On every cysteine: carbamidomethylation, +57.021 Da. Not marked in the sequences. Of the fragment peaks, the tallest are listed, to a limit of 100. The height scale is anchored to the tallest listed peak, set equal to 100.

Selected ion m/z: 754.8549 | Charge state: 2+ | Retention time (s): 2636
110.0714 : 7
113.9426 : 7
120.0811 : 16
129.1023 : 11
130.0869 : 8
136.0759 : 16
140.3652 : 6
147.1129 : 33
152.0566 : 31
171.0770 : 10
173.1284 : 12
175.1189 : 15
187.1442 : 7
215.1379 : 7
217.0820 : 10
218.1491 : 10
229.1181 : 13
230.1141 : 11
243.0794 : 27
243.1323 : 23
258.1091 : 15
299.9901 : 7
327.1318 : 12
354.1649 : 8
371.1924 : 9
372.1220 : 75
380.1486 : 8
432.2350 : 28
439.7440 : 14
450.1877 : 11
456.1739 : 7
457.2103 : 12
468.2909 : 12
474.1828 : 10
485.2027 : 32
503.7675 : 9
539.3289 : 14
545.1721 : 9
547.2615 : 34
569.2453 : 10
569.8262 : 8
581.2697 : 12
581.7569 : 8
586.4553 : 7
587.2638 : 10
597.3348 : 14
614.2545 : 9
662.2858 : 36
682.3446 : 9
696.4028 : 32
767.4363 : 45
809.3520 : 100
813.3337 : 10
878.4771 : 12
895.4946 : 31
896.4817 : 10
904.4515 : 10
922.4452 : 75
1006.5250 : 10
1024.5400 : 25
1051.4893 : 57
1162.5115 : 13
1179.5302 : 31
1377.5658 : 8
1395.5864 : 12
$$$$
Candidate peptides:
1. LN[Deamidated]TQEIFDDWAR	0.99
Modifications: deamidation on N2 | Monoisotopic mass: 1507.6943 Da | Explained intensity: 40% | From protein: Cytoplasmic dynein 1 heavy chain 1 (DYNC1H1, Q14204) | Observed mass: 1507.695 Da | Order not shown by the fragments: L1-N2, W10-A11
Fragment assignments: 175.12 is y1 +R, 432.24 is y3 +WA, 547.26 is y4 +D, 662.29 is y5 +D, 809.35 is y6 +F, 922.45 is y7 +I, 1051.49 is y8 +E, 1179.53 is y9 +Q, 229.12 is b2 +LN[Deamidated], 587.26 is b5 +TQE, 1162.51 is y9-NH3, 581.27 is y9-H2O^2+, 581.76 is y9-NH3^2+, 569.25 is b5-H2O, 682.34 is b6-H2O, 371.19 is int(QEI), 474.18 is int(N[Deamidated]TQE), 120.08 is imm F

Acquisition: The biological material was derived from Homo sapiens. The technique used to fragment the peptides was HCD.